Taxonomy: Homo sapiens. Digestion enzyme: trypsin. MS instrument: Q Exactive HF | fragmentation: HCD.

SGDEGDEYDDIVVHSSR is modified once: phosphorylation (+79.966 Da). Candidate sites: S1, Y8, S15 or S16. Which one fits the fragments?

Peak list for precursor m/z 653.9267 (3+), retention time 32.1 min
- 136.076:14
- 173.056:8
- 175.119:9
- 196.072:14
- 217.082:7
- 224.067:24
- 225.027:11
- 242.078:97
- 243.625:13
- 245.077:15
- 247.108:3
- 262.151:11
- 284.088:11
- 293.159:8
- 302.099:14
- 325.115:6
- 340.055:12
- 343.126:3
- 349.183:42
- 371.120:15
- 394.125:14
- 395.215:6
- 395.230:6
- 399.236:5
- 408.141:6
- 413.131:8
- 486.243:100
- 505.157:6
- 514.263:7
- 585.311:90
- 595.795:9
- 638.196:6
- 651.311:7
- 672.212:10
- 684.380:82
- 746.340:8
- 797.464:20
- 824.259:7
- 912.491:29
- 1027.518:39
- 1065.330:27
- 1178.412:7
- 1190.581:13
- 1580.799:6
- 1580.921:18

Fits S1, not Y8: b2 at 225.027, b3 at 340.055 and y10 at 1190.581. Ion(s) y4 at 486.243, y5 at 585.311 and y6 at 684.380: match for S1, no match for S15. S1, not S16, is consistent with y4 at 486.243, y5 at 585.311 and y6 at 684.380. Modified at S1: S[+79.9663]GDEGDEYDDIVVHSSR.

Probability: 99%
Annotated peaks:
- 136.08: Y immonium
- 173.06: internal-GD
- 175.12: y1
- 217.08: internal-DE-28
- 225.03: b2
- 242.08: b3-98
- 243.63: y4^2
- 245.08: internal-DE
- 262.15: y2
- 284.09: internal-GDE-18
- 293.16: y5^2
- 302.10: internal-GDE
- 340.06: b3
- 349.18: y3
- 371.12: b4-98
- 394.13: internal-YDD
- 399.24: y7^2
- 408.14: internal-DEY
- 486.24: y4
- 514.26: y9^2
- 585.31: y5
- 595.80: y10^2
- 651.31: y11-18^2
- 672.21: b7-98
- 684.38: y6
- 746.34: y13^2
- 797.46: y7
- 912.49: y8
- 1027.52: y9
- 1065.33: b10-98
- 1178.41: b11-98
- 1190.58: y10